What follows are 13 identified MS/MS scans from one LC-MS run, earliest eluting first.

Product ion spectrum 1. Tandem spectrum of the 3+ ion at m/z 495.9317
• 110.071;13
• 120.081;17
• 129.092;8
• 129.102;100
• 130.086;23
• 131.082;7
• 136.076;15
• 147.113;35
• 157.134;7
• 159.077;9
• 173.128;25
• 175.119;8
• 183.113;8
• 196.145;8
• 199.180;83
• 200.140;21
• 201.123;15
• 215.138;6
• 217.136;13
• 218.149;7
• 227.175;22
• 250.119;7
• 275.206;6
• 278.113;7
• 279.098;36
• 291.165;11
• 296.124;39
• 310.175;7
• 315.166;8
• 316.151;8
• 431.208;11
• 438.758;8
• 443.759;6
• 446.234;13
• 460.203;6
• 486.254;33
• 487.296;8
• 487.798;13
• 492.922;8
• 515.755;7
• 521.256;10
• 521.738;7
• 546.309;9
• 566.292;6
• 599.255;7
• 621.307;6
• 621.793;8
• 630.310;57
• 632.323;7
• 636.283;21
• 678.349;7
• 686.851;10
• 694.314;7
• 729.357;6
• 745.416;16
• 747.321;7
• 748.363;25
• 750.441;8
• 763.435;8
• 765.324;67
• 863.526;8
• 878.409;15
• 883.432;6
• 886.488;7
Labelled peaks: 129.102 y1-H2O, 199.180 a2, 630.310 y11^2, 147.113 y1, 130.086 y1-NH3, 227.175 b2, 200.140 y2-H2O, 120.081 Imm-F, 201.123 y2-NH3, 110.071 Imm-H, 686.851 y12^2, 315.166 y3-NH3, 621.793 y11-NH3^2, 218.149 y2, 515.755 y8^2, 621.307 y11-H2O^2, 883.432 y7
Best candidate: IISAAFEERHNAK [confident]
Chemical formula: C65H104N20O20; Calculated monoisotopic mass: 1484.7736 Da; From protein: Vacuolar protein sorting-associated protein 33A (Vps33a, Q9D2N9); Protein's organism: Mus musculus
Probably mixed in: LLEDTESGK [z=2] - 291.165 y3, 521.256 y5, 636.283 y6, 765.324 y7, 878.409 y8

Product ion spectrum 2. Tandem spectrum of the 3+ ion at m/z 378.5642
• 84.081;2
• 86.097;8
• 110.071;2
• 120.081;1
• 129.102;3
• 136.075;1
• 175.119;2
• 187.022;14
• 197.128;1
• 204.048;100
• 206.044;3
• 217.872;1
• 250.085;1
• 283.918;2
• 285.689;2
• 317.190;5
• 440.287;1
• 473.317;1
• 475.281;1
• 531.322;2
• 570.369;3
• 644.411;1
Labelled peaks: 86.097 Imm-L/I, 317.190 y8^3, 570.369 y5, 110.071 Imm-H, 84.081 Imm-K-NH3, 175.119 y1, 285.689 y5^2, 473.317 y4, 475.281 y8^2
Best candidate: LAHELPGIKR [fairly confident]
Chemical formula: C51H88N16O13; Calculated monoisotopic mass: 1132.6717 Da; From protein: Deoxynucleotidyltransferase terminal-interacting protein 1 (Dnttip1, Q99LB0); Protein's organism: Mus musculus

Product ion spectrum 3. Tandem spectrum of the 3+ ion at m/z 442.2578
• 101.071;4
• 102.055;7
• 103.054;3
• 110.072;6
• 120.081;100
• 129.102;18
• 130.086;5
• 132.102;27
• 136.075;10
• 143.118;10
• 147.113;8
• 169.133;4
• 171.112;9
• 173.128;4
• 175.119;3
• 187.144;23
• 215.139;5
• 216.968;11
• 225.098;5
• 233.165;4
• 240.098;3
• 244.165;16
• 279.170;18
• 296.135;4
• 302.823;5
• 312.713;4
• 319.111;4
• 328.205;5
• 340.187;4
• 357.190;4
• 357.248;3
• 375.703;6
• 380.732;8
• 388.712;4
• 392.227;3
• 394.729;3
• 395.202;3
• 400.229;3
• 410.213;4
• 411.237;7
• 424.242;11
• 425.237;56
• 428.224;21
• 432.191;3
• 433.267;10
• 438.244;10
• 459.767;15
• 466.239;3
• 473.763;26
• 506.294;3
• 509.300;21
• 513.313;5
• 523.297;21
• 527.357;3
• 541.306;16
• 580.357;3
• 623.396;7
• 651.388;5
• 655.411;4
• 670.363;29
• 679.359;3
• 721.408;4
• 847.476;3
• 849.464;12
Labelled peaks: 523.297 b5-H2O, 428.224 b4, 129.102 y1-H2O, 244.165 y2, 541.306 b5, 147.113 y1, 102.055 Imm-E, 513.313 a5, 328.205 y6^2, 130.086 y1-NH3, 101.071 Imm-Q, 410.213 b4-H2O, 655.411 y6, 357.190 b3, 357.248 y3, 527.357 y5, 400.229 a4
Best candidate: RAEALEQGILPK [confident]
Chemical formula: C58H101N17O18; Calculated monoisotopic mass: 1323.7510 Da; From protein: Cyclin-dependent kinase 7 (Cdk7, Q03147); Protein's organism: Mus musculus

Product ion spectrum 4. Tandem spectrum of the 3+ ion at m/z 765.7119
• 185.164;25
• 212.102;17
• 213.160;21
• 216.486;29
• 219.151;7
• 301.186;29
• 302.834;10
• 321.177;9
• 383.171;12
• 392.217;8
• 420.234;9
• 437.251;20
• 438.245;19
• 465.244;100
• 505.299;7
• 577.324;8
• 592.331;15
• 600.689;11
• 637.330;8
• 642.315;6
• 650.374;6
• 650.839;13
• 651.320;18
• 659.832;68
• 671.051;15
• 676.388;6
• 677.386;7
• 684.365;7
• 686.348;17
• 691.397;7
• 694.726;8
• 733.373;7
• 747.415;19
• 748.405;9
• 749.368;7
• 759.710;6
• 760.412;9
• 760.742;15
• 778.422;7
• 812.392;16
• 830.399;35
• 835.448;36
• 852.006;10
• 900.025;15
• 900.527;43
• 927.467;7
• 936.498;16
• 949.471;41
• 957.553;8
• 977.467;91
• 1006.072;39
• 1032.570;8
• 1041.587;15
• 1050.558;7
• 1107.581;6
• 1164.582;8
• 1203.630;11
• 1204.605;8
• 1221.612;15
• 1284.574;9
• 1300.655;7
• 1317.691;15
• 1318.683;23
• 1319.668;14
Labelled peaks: 977.467 b9, 659.832 y15^2, 949.471 a9, 835.448 y9, 830.399 b8, 1318.683 y15, 651.320 y15-NH3^2, 212.102 int PGG, 686.348 b6, 812.392 b8-H2O, 936.498 y10, 1221.612 y14, 592.331 y6, 650.839 y15-H2O^2, 760.412 y8-H2O, 321.177 y3, 392.217 y4, 1164.582 y13, 778.422 y8, 691.397 y7, 1050.558 y11, 733.373 y16^2, 1300.655 y15-H2O, 505.299 y5, 1107.581 y12, 759.710 prec-H2O^3
Best candidate: VSRVEDGSFPGGGNTGSVSLASSK [confident]
Chemical formula: C95H155N29O37; Calculated monoisotopic mass: 2294.1139 Da; From protein: Protein enabled homolog (Enah, Q03173); Protein's organism: Mus musculus

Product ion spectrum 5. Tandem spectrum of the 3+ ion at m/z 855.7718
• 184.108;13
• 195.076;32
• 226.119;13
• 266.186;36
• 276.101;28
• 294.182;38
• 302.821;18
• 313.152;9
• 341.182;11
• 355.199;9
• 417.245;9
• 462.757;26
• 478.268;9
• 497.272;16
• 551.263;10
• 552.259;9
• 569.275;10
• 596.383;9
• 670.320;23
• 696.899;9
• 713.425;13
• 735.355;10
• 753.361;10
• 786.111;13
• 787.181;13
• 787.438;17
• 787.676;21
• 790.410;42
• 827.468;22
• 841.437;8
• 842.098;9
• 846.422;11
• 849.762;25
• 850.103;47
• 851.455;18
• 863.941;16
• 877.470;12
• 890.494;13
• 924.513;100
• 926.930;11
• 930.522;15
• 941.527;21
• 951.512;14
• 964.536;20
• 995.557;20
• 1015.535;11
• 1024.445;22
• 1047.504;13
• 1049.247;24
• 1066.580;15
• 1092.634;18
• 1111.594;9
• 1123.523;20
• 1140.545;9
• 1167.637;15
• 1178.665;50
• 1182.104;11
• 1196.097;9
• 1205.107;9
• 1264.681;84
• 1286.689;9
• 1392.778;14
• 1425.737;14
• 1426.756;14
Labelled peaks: 850.103 prec-NH3^3, 849.762 prec-H2O^3, 1024.445 b10, 1123.523 b11, 1425.737 y14-NH3, 890.494 y19-H2O^2, 713.425 y7, 926.930 b18^2, 1015.535 y21^2, 1205.107 y24^2, 1196.097 b24^2
Best candidate: RSYETMAGAGVPFSANGRPLASGIR [fairly confident]
Chemical formula: C110H177N35O34S; Calculated monoisotopic mass: 2564.2918 Da; From protein: Metastasis-associated protein MTA2 (Mta2, Q9R190); Protein's organism: Mus musculus

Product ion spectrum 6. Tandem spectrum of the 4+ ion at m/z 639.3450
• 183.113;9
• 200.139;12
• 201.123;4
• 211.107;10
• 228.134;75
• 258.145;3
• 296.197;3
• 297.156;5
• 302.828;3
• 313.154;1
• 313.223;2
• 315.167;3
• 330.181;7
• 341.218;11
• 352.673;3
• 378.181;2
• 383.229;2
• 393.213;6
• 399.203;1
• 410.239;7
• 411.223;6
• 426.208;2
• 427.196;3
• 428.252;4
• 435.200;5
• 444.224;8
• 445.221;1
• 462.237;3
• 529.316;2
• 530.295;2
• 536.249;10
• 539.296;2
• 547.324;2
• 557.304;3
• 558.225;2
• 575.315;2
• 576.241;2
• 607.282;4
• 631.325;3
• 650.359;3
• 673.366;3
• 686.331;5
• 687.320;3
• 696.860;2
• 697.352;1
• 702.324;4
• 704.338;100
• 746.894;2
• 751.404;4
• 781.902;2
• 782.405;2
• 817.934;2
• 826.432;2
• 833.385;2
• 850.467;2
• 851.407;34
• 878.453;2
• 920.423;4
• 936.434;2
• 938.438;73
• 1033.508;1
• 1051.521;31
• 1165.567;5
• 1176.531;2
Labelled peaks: 751.404 y6, 650.359 y5, 530.295 b9-H2O^2, 850.467 y7, 539.296 b9^2, 878.453 b7, 782.405 b14^2 isotope, 781.902 b14^2, 696.860 b12^2
Best candidate: FIRNFAEKAPSMVAAAVTYSKPR [fairly confident]
Chemical formula: C116H184N32O31S; Calculated monoisotopic mass: 2553.3526 Da; From protein: ATP synthase F(0) complex subunit g, mitochondrial (Atp5mg, Q9CPQ8); Protein's organism: Mus musculus
Probably mixed in: LNISFPATGCQK [z=2] - 228.134 b2, 341.218 b3, 378.181 y3, 435.200 y4, 536.249 y5, 575.315 b5, 607.282 y6, 704.338 y7, 851.407 y8, 938.438 y9, 1051.521 y10, 1165.567 y11

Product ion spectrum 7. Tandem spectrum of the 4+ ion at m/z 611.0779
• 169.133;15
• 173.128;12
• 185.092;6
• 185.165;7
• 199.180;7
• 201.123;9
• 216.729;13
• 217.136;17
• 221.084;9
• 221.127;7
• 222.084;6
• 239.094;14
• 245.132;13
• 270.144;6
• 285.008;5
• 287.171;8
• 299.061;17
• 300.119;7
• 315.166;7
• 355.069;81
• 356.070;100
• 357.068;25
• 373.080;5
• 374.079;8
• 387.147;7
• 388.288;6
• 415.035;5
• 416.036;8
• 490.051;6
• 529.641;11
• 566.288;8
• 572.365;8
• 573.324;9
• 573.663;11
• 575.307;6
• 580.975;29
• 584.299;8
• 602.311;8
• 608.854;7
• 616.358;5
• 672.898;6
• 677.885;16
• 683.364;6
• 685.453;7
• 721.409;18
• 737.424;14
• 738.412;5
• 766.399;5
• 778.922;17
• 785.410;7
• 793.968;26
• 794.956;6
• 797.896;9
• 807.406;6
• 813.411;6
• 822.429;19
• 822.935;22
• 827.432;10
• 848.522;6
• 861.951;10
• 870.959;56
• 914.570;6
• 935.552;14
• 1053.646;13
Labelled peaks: 870.959 y16^2, 580.975 y16^3, 822.935 y15^2 isotope, 822.429 y15^2, 721.409 y13^2, 778.922 y14^2, 677.885 y12^2, 861.951 y16-H2O^2, 584.299 b7-H2O, 287.171 a4, 602.311 b7, 300.119 int PSD, 315.166 b4, 387.147 int PSDS, 914.570 y8, 388.288 y3, 683.364 b8-H2O
Best candidate: GTGVVTSVPSDSPDDLAALRDLKK [fairly confident]
Chemical formula: C104H177N29O38; Calculated monoisotopic mass: 2440.2809 Da; From protein: Leucine--tRNA ligase, cytoplasmic (Lars1, Q8BMJ2); Protein's organism: Mus musculus

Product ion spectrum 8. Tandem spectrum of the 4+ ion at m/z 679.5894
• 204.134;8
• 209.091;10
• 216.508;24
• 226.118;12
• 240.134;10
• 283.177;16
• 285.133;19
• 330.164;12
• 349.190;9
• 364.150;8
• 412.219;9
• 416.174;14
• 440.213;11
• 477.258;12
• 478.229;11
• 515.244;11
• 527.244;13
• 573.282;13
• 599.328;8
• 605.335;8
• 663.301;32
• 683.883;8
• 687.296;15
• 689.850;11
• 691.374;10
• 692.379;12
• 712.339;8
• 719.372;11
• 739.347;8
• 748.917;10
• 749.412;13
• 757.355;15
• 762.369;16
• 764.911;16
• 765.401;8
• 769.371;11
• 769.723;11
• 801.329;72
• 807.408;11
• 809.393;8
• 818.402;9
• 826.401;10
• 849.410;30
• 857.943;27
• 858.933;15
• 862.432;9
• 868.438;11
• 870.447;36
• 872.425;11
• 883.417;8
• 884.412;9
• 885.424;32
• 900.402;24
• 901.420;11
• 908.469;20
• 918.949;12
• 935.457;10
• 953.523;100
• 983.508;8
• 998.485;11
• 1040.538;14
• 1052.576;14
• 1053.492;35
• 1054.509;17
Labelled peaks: 953.523 y8, 801.329 b7, 857.943 y15^2, 900.402 b8, 908.469 y16^2, 285.133 b2, 764.911 y13^2, 687.296 b6, 416.174 b3, 1052.576 y9, 477.258 y8^2, 330.164 int TDL, 515.244 b4, 691.374 y12^2, 349.190 y3, 599.328 y5, 364.150 int FTD, 605.335 int PEKHI
Best candidate: FHMVDGNVTGEFTDLVPEKHIAMK [confident]
Chemical formula: C121H187N31O36S2; Calculated monoisotopic mass: 2714.3196 Da; From protein: Activator of 90 kDa heat shock protein ATPase homolog 1 (Ahsa1, Q8BK64); Protein's organism: Mus musculus

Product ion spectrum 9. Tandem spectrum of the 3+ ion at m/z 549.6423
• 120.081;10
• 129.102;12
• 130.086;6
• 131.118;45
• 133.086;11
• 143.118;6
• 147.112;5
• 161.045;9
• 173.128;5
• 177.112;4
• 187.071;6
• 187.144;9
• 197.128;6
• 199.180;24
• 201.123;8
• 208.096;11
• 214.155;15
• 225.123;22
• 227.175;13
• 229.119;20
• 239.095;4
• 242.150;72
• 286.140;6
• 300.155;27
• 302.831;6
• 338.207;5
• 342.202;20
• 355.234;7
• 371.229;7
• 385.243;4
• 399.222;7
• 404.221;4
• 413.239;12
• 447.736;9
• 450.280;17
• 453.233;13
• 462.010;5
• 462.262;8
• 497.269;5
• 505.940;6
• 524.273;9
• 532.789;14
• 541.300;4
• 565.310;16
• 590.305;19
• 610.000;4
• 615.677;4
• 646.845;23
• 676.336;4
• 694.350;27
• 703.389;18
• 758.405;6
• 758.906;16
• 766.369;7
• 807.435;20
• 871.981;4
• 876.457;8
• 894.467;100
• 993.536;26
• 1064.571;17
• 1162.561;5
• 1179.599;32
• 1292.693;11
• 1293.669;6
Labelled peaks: 894.467 y7, 242.150 b2, 1179.599 y10, 694.350 y5, 300.155 int LDA, 993.536 y8, 199.180 int IL-CO, 646.845 y11^2, 225.123 b2-NH3, 342.202 int ILD, 807.435 y6, 229.119 int LD, 590.305 y10^2, 703.389 y12^2, 450.280 y3, 1064.571 y9, 758.906 y13-NH3^2, 565.310 y4, 214.155 a2, 532.789 y9^2, 227.175 int IL, 129.102 y1-H2O, 413.239 int ILDA, 1292.693 y11, 120.081 Imm-F, 524.273 y9-NH3^2, 447.736 y7^2, 876.457 y7-H2O, 201.123 int SL, 355.234 b3, 399.222 int LDAV, 371.229 int AVSL, 286.140 int DAV, 758.405 y13-H2O^2, 130.086 y1-NH3, 187.071 int DA, 338.207 b3-NH3, 147.112 y1, 173.128 int SL-CO, 497.269 y8^2, 1162.561 y10-NH3, 404.221 y6^2, 676.336 y5-H2O
Best candidate: LQILDAVSLEDRFK [confident]
Chemical formula: C74H123N19O23; Calculated monoisotopic mass: 1645.9039 Da; From protein: Lon protease homolog 2, peroxisomal (Lonp2, Q9DBN5); Protein's organism: Mus musculus

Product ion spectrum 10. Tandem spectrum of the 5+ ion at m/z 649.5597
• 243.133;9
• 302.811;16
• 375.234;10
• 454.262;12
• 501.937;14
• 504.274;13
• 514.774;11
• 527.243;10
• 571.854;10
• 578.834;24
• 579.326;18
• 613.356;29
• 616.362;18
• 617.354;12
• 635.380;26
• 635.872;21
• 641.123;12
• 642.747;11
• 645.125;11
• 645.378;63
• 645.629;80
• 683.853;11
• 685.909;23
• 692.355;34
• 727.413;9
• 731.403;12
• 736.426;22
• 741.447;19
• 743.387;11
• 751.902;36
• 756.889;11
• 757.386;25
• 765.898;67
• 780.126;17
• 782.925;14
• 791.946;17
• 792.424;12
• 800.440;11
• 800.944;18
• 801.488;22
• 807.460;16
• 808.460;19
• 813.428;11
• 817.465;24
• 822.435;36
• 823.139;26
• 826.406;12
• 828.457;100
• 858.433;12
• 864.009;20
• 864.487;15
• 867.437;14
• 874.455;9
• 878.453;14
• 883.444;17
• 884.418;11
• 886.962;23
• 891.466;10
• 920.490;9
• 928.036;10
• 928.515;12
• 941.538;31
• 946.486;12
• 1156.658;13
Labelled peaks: 828.457 y7, 765.898 b13^2, 822.435 b14^2, 692.355 b12^2, 941.538 y8, 635.380 y11^2, 757.386 b13-NH3^2, 578.834 y10^2, 685.909 y12^2, 886.962 b15^2, 736.426 y13^2, 800.944 y14^2, 791.946 y14-H2O^2, 878.453 b15-NH3^2, 1156.658 y10, 504.274 y4, 617.354 y5, 731.403 y6, 792.424 y14-NH3^2, 813.428 b14-H2O^2, 756.889 b13-H2O^2, 514.774 b8^2, 683.853 b12-NH3^2, 375.234 y3, 891.466 b7, 243.133 int LE, 874.455 b7-NH3, 727.413 y13-H2O^2
Best candidate: QVERHLQHQLGGFLETTLSKLPNLESLR [confident]
Chemical formula: C143H235N43O43; Calculated monoisotopic mass: 3242.7524 Da; From protein: KAT8 regulatory NSL complex subunit 1 (Kansl1, Q80TG1); Protein's organism: Mus musculus

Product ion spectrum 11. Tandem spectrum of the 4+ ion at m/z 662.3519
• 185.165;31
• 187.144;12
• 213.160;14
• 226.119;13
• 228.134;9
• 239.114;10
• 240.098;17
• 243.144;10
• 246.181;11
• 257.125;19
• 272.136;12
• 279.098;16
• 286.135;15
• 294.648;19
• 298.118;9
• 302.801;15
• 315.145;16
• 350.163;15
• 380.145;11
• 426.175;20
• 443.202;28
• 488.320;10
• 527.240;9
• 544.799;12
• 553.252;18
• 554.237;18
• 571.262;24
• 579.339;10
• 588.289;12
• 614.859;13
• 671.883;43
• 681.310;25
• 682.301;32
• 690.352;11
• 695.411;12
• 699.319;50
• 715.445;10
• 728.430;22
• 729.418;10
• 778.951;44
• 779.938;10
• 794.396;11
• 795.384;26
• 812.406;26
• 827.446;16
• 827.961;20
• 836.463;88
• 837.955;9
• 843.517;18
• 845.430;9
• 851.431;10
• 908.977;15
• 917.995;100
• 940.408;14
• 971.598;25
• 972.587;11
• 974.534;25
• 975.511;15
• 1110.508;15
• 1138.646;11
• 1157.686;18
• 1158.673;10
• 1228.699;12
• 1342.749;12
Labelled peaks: 917.995 y15^2, 836.463 y14^2, 699.319 b5, 778.951 y13^2, 671.883 y11^2, 682.301 b5-NH3, 443.202 b3, 795.384 b6-NH3, 812.406 b6, 971.598 y8, 681.310 b5-H2O, 974.534 y16^2, 571.262 b4, 728.430 y12^2, 827.961 y14-NH3^2, 426.175 b3-NH3, 257.125 b2, 1157.686 y9, 554.237 b4-NH3, 843.517 y7, 553.252 b4-H2O, 240.098 b2-NH3, 279.098 int YD, 315.145 int QW, 827.446 y14-H2O^2, 908.977 y15-H2O^2, 614.859 y10^2, 1228.699 y10, 1342.749 y11, 380.145 int YDT, 794.396 b6-H2O, 246.181 y2, 579.339 y9^2, 243.144 int NK, 239.114 b2-H2O, 715.445 y6, 488.320 y4, 228.134 int LN
Best candidate: QQWQQLYDTLNAWKQNLNKVK [confident]
Chemical formula: C120H184N34O34; Calculated monoisotopic mass: 2645.3714 Da; From protein: Eukaryotic translation initiation factor 3 subunit M (Eif3m, Q99JX4); Protein's organism: Mus musculus

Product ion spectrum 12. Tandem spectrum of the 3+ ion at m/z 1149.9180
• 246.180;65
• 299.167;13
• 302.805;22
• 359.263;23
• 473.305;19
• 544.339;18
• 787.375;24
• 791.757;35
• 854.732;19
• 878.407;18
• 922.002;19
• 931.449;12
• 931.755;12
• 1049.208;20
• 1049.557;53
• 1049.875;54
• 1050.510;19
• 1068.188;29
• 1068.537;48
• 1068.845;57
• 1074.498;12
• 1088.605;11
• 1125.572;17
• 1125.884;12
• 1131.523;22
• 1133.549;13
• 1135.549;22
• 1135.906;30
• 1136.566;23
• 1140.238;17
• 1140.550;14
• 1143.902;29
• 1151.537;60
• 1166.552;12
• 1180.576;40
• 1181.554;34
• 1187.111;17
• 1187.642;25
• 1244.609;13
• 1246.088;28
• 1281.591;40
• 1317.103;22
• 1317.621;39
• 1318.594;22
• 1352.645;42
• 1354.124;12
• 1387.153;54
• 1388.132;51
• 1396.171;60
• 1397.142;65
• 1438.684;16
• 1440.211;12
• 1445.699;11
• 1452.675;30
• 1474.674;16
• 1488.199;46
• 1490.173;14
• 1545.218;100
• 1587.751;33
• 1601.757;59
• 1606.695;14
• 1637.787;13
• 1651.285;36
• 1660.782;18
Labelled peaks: 1545.218 b30^2, 246.180 y2, 1396.171 b27^2, 1601.757 b31^2, 1387.153 b27-H2O^2, 1488.199 b29^2, 1352.645 b26^2, 1180.576 b22^2, 1281.591 b24^2, 1651.285 b32^2, 1452.675 b28^2, 1143.902 prec-H2O^3, 1246.088 b23^2, 359.263 y3, 1318.594 b12, 1317.103 b25^2, 1049.208 y31^3, 473.305 y4, 922.002 y18^2, 544.339 y5, 1187.111 y23^2, 299.167 int IAN, 1088.605 y11
Best candidate: [+42.0106]-MEGPLSVFGDRSTGEAVRSQNVMAAASIANIVK [fairly confident]
Chemical formula: C146H243N43O49S2; Calculated monoisotopic mass: 3446.7286 Da; From protein: T-complex protein 1 subunit alpha (Tcp1, P11983); Protein's organism: Mus musculus

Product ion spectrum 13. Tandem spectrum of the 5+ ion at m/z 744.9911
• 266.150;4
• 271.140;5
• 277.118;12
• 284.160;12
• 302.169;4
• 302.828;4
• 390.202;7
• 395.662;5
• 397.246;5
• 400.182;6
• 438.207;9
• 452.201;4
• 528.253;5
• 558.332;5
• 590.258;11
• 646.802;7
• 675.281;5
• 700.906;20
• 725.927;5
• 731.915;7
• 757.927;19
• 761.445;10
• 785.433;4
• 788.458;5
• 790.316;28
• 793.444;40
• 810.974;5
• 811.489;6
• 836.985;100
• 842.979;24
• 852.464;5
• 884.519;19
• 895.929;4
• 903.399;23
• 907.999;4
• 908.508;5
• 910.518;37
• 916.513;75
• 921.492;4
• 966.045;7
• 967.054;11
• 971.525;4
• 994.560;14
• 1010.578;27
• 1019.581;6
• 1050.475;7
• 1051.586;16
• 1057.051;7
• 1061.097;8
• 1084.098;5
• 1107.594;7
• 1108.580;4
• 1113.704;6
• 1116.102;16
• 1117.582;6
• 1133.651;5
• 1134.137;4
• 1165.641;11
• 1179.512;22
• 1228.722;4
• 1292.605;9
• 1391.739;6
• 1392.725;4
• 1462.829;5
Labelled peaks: 916.513 y15^2, 793.444 y13^2, 790.316 b7, 842.979 y14^2, 903.399 b8, 1179.512 b10, 700.906 y11^2, 884.519 y15-CH4SO^2, 757.927 y12^2, 1116.102 y19^2, 1051.586 y18^2, 994.560 y17^2, 277.118 int FE, 590.258 b10^2, 1165.641 y20^2, 761.445 y13-CH4SO^2, 1292.605 b11, 1050.475 b9, 390.202 int IFE, 646.802 b11^2, 966.045 y16^2, 1107.594 y19-NH3^2, 1019.581 y18-CH4SO^2, 400.182 int VENG, 395.662 b7^2, 528.253 b5, 725.927 y12-CH4SO^2, 1084.098 y19-CH4SO^2, 271.140 int NGV, 675.281 b6, 908.508 y15-NH3^2 isotope, 452.201 b8^2, 895.929 b16^2, 907.999 y15-NH3^2
Best candidate: GHSVFM[+15.9949]DIFELVVENGVFVANPLQERTILM[+15.9949]RK [confident]
Chemical formula: C167H266N44O48S2; Calculated monoisotopic mass: 3719.9168 Da; From protein: HECT domain E3 ubiquitin protein ligase 4 (Hectd4, E9Q2E4); Protein's organism: Mus musculus
Probably mixed in: LTSLFPIAYDGEVLLRSIVK [z=3] - 302.169 b3, 1113.704 y10, 1228.722 y11, 1462.829 y13

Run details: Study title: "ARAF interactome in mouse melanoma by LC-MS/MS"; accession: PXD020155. The specimen is from Mus musculus. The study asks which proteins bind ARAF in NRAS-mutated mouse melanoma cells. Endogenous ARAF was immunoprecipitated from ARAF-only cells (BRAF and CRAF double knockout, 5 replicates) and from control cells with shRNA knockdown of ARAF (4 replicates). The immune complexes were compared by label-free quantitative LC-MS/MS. Sample conditions: strain: NRAS-mutated mouse melanoma cells; material: cultured melanoma cells; medium: HAM F-12 with 10% fetal bovine serum; extract: anti-ARAF immunoprecipitation, on-bead tryptic digest. The proteins had been digested by trypsin. The peptide ions were fragmented by HCD; the mass spectrometer was Q Exactive HF-X.